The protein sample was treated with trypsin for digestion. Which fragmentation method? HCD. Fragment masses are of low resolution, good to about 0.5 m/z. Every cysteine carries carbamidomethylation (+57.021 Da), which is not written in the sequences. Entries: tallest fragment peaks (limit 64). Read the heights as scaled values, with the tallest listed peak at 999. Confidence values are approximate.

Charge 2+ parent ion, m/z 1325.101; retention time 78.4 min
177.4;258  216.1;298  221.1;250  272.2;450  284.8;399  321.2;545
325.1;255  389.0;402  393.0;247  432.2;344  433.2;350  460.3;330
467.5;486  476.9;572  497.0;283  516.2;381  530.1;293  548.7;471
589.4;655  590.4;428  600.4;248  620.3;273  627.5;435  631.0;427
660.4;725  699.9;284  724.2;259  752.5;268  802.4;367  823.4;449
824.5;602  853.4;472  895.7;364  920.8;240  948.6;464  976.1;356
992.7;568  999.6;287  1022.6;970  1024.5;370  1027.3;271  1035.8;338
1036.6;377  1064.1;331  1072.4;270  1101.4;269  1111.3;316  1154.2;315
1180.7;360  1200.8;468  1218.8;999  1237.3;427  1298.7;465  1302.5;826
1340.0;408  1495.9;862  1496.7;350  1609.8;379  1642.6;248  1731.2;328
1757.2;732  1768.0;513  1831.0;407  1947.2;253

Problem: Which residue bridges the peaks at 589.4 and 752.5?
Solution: That is a gap of 163.1, so it matches tyrosine (Y) (residue mass 163.1).

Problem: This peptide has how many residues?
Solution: Length: 25 residues.

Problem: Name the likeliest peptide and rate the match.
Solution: AQYNLNDTSM[Oxidation]YNPVGAAAYGVNGDK
Chance of being right: 0.99

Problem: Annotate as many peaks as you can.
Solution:
- 433.2: y4
- 460.3: b4-NH3
- 589.4: y6
- 752.5: y7
- 802.4: b7-NH3
- 823.4: y8
- 1022.6: y11
- 1218.8: y13
- 1495.9: y15
- 1496.7: y15 M+1
- 1609.8: b14-H2O
- 1831.0: y18

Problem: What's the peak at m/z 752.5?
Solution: The annotation at m/z 752.5 is y7, which stands for the last 7 residues (YGVNGDK), charge 1+.

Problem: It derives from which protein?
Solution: Uncharacterized protein DR_1314 (DR_1314, Q9RUR8), residues 16 to 40.

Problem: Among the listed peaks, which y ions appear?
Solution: y4, y6, y7, y8, y11, y13, y15 and y18.